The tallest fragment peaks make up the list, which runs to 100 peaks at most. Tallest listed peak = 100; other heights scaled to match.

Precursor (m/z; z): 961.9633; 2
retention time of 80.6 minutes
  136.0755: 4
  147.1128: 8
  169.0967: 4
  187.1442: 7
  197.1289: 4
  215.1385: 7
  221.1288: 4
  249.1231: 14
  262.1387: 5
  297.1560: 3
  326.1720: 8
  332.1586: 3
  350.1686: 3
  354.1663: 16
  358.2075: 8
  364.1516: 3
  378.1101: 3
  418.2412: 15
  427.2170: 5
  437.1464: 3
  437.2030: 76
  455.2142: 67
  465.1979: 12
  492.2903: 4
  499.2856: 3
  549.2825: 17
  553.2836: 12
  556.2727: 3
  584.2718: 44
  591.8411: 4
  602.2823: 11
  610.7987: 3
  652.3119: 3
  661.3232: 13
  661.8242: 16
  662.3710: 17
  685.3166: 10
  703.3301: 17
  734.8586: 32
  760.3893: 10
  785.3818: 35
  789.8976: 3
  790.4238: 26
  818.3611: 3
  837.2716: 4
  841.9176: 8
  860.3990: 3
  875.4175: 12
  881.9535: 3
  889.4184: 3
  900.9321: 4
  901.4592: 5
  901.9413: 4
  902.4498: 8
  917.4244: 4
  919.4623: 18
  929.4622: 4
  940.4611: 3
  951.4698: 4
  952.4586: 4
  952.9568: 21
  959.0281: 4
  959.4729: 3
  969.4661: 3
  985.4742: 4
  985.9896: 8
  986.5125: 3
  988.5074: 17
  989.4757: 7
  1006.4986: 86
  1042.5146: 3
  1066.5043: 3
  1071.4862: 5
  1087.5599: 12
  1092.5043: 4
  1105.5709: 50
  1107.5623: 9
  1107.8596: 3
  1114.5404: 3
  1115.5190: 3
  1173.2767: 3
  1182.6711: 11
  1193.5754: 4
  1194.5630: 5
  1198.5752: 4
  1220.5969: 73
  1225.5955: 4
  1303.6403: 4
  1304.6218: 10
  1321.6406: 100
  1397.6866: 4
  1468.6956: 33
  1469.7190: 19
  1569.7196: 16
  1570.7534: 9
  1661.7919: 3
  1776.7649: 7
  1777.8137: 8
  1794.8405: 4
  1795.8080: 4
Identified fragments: 147.1128 (y1 +K); 262.1387 (y2 +D); 418.2412 (y3 +R); 549.2825 (y4 +M); 662.3710 (y5 +L); 790.4238 (y6 +Q); 919.4623 (y7 +E); 1006.4986 (y8 +S); 1105.5709 (y9 +V); 553.2836 (y9^2); 1220.5969 (y10 +D); 610.7987 (y10^2); 1321.6406 (y11 +T); 661.3232 (y11^2); 1468.6956 (y12 +F); 734.8586 (y12^2); 785.3818 (y13^2 +T); 841.9176 (y14^2 +I); 354.1663 (b3 +[Gln->pyro-Glu]-QEI); 455.2142 (b4 +T); 602.2823 (b5 +F); 703.3301 (b6 +T); 818.3611 (b7 +D); 917.4244 (b8 +V); 1661.7919 (b14); 901.4592 (y7-18); 902.4498 (y7-17); 989.4757 (y8-17); 1087.5599 (y9-18); 1303.6403 (y11-18); 1304.6218 (y11-17); 652.3119 (y11-18^2); 1794.8405 (y15-17); 437.2030 (b4-18); 584.2718 (b5-18); 685.3166 (b6-18); 326.1720 (a3); 427.2170 (a4); 952.9568 (p-18^2); 187.1442 (internal IT-28); 197.1289 (internal IT-18); 215.1385 (internal IT); 221.1288 (internal TF-28); 249.1231 (internal TF); 332.1586 (internal TFT-18); 350.1686 (internal TFT); 364.1516 (internal FTD); 465.1979 (internal TFTD); 661.8242 (y11^2 iso1)
Candidate peptides:
#1 [Gln->pyro-Glu]-QEITFTDVSEQLMRDK	99%
Molecular formula: C82H131N21O30S | Monoisotopic mass: 1921.9091 Da | Precursor error: +1.5 ppm | Bond coverage: 14 of 15 | Source protein: Zinc finger protein 148 (ZNF148, Q9UQR1) | Species: Homo sapiens | Neutral mass: 1921.912 Da

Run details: Organism: Homo sapiens. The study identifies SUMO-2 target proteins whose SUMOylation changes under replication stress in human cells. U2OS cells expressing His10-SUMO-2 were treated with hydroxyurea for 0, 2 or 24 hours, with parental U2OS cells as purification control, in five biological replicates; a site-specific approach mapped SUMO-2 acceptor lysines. The sample was digested using trypsin. The peptide ions were fragmented by HCD.